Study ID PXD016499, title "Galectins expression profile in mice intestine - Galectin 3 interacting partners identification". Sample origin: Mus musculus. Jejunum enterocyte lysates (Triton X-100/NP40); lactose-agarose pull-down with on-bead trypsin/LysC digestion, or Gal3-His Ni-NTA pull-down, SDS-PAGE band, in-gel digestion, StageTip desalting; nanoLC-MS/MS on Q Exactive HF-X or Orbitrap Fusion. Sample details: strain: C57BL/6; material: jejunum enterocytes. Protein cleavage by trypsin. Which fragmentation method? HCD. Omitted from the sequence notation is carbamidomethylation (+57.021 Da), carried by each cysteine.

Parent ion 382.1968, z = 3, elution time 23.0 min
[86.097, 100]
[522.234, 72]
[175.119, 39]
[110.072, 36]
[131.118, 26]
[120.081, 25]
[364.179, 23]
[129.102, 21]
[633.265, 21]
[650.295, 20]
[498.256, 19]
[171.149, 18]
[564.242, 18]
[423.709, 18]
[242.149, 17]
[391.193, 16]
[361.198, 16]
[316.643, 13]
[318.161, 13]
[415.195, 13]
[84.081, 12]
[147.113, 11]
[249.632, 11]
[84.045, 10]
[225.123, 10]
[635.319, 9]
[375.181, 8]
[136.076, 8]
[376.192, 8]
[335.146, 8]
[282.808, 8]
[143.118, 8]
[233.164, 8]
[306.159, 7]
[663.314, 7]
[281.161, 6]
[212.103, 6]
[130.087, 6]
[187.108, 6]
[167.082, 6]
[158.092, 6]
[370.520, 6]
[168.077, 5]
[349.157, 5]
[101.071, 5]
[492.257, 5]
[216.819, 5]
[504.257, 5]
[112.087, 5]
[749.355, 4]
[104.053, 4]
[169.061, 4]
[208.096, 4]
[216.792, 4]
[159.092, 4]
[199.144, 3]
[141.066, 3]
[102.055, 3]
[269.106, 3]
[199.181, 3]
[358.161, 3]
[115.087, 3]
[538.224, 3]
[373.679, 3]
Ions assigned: 175.119 y1, 361.198 y2, 498.256 y3, 249.632 y3²⁺, 635.319 y4, 318.161 y4²⁺, 749.355 y5, 375.181 y5²⁺, 423.709 y6²⁺, 282.808 y6³⁺, 415.195 y6-NH3²⁺, 168.077 b2-H2O, 169.061 b2-NH3, 281.161 b3-H2O, 492.257 b5-H2O, 101.071 a1, 158.092 a2, 376.192 parent-H2O³⁺, 212.103 internal PN, 84.045 Q-NH3 immonium, 86.097 L/I immonium, 110.072 H immonium, 112.087 R-NH3 immonium, 159.092 W immonium
Putative peptide: QGLPNHHWR
Probability correct: 0.99
Elemental formula: C51H73N19O12 | Mass error: -0.0 ppm | Explained intensity: 44% | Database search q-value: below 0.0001 | Order not fixed by the main ion series: Q1-L3